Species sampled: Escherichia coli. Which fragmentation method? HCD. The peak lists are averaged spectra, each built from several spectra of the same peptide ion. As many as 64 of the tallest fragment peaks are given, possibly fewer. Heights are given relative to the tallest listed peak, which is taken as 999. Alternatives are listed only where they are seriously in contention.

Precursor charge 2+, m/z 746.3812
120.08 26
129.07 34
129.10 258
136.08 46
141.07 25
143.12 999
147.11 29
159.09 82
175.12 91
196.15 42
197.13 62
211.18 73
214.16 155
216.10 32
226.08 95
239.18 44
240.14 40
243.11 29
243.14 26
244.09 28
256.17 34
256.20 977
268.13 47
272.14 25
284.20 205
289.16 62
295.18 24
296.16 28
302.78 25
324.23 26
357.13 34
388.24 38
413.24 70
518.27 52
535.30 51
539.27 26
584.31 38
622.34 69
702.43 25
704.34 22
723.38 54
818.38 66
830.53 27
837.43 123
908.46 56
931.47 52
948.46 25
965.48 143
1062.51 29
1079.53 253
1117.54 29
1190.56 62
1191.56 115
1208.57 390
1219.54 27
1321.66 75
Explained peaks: 175.12 y1 +R; 289.16 y2 +N; 388.24 y3 +V; 535.30 y4 +F; 622.34 y5 +S; 723.38 y6 +T; 837.43 y7 +N; 908.46 y8 +A; 965.48 y9 +G; 1079.53 y10 +N; 1208.57 y11 +E; 1321.66 y12 +L; 284.20 b2 +(cam)-LL; 413.24 b3 +E; 584.31 b5 +NG; 272.14 y2-NH3; 518.27 y4-NH3; 948.46 y9-NH3; 1062.51 y10-NH3; 1190.56 y11-H2O; 1191.56 y11-NH3; 143.12 a1; 256.20 a2; 129.07 GA internal; 216.10 NT internal; 226.08 EN-H2O internal; 243.11 NGA internal; 243.14 LE internal; 244.09 EN internal; 120.08 imm. F
Candidates, best first:
  (cam)-LLENGANTSFVNR	99%
Modifications: carbamidomethylation on the N-terminus | Elemental formula: C63H102N20O22 | Theoretical neutral mass: 1490.7478 Da | Matched intensity: 76% | Order taken from the database: none